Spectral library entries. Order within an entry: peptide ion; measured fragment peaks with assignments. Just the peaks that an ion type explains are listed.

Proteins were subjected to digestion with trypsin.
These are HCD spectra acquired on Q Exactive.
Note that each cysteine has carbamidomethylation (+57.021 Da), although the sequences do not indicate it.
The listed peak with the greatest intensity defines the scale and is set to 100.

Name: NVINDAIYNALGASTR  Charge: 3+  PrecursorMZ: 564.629
136.076 63 immonium Y
158.093 7 y1-17
175.119 14 y1
186.088 6 internal NA
186.124 50 a2
214.119 23 b2
228.135 7 internal IN
230.078 8 internal ND
259.141 5 y2-17
276.166 5 y2
278.115 21 internal YN
301.116 11 internal NDA
327.205 7 b3
343.162 9 internal IND
346.171 5 y3-17
349.151 5 internal YNA
363.200 11 y3
414.201 8 internal INDA
417.216 5 y4-17
434.239 13 y4
473.247 6 y5-18
491.258 100 y5
556.277 5 b5
604.342 40 y6
609.308 5 b6-18
610.291 9 b6-17
627.311 11 b6
675.382 20 y7
723.363 7 b7-17
740.398 7 b7
789.425 16 y8
952.488 15 y9
Certainty: confident, 99%